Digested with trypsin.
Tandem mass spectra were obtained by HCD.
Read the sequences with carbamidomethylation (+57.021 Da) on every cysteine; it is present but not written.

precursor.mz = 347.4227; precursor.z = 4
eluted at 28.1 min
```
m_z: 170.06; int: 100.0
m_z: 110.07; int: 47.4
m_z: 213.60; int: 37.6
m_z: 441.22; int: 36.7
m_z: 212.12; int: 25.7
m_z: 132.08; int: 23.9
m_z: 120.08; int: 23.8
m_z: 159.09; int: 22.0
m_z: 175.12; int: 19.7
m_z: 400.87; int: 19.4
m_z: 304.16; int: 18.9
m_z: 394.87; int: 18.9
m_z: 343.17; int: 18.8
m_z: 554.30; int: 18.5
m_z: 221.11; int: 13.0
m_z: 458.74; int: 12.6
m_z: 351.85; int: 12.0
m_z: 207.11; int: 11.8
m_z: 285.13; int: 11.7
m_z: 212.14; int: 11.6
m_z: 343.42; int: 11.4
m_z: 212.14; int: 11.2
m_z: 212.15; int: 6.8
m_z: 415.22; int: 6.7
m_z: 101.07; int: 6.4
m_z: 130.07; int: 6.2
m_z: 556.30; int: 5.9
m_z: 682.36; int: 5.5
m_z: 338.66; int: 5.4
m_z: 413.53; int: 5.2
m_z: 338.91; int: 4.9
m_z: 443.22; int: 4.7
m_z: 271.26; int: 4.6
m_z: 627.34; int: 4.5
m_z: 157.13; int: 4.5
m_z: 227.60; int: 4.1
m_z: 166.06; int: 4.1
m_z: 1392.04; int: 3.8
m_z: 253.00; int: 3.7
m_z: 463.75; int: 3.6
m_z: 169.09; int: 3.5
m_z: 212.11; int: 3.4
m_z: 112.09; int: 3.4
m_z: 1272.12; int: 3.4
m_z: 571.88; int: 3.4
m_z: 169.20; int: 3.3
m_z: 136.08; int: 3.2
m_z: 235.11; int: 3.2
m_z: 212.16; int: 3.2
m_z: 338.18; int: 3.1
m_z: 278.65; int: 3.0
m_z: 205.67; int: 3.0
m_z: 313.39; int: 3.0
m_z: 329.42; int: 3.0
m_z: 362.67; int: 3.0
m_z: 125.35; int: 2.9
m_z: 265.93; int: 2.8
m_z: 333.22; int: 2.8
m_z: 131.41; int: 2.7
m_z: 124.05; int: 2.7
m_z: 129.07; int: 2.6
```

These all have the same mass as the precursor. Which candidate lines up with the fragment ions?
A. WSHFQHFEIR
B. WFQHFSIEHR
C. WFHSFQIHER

C
b and y ions matched in the spectrum: 3 for A, 6 for B and 10 for C.

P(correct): 99%
Peak identities:
101.07 → Imm-Q
110.07 → Imm-H
112.09 → Imm-R-17
120.08 → Imm-F
159.09 → Imm-W
175.12 → y1
207.11 → int(SF-28)
212.11 → y3-18^2
221.11 → y3^2
235.11 → int(SF)
285.13 → int(FH)
304.16 → y2
343.17 → parent-17^4
343.42 → parent-17^4 13C
351.85 → y8^3
400.87 → y9^3
415.22 → y6^2
441.22 → y3
443.22 → a3
458.74 → y7^2
554.30 → y4
682.36 → y5